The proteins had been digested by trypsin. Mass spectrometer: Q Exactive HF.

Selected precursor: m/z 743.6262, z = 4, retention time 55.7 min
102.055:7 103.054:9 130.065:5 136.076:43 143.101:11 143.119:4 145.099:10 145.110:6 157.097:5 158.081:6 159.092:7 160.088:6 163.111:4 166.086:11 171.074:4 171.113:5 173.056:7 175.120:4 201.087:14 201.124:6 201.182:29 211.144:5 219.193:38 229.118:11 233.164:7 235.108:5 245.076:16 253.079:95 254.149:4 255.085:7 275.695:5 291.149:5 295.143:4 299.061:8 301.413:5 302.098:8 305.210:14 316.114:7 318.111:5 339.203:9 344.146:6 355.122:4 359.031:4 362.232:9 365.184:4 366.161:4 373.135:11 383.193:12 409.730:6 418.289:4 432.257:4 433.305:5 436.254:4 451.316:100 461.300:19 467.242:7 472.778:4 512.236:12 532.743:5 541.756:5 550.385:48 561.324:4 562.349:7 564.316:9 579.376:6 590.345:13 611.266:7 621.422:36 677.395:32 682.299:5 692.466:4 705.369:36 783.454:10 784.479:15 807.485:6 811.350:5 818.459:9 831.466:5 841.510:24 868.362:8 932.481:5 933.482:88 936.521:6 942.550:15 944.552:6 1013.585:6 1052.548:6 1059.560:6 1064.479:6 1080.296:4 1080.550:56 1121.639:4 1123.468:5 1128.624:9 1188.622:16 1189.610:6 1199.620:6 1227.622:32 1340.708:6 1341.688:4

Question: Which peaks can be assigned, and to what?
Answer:
* 451.316 = y1
* 550.385 = y2
* 275.695 = y2^2
* 621.422 = y3
* 784.479 = y4
* 841.510 = y5
* 942.550 = y6
* 1013.585 = y7
* 1128.624 = y8
* 362.232 = b1
* 461.300 = b2
* 590.345 = b3
* 705.369 = b4
* 818.459 = b5
* 933.482 = b6
* 1080.550 = b7
* 1227.622 = b8
* 1340.708 = b9
* 433.305 = a2
* 562.349 = a3
* 1052.548 = a7
* 1199.620 = a8
* 143.119 = internal IG-CO
* 171.113 = internal IG
* 173.056 = internal GD
* 201.087 = internal EA
* 201.124 = internal VE-CO
* 229.118 = internal VE
* 235.108 = internal YA
* 245.076 = internal ED
* 295.143 = internal FF
* 302.098 = internal GDE
* 316.114 = internal DEA
* 318.111 = internal AMD
* 344.146 = internal VED
* 373.135 = internal GDEA
* 102.055 = imm E
* 136.076 = imm Y
* 305.210 = intact tag

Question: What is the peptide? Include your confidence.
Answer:
  [iTRAQ8plex]-GVEDLDFFIGDEAMDATGYAVK[iTRAQ8plex] | 99%